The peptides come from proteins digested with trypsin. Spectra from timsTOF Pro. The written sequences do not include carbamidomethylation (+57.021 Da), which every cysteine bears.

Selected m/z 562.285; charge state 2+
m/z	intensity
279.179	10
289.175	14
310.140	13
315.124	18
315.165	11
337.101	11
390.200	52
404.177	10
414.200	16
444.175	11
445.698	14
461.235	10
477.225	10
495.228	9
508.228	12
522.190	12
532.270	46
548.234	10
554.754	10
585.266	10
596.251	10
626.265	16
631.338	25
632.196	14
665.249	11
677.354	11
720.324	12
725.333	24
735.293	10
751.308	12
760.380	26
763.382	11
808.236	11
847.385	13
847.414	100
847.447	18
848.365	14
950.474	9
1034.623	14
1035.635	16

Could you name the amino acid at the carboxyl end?
Lysine [K].

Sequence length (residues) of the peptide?
Its length is 11 residues.

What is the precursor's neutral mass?
It is 1122.555 Da, since (m/z − 1.00728) × 2 gives that value.

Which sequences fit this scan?
YLSEVAAGDAK
How sure: 99%
Also possible: -

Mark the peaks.
847.414 y9, 390.200 y4, 532.270 y6, 760.380 y8, 631.338 y7, 315.165 y3-H2O, 461.235 y5

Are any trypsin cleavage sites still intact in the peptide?
There are none.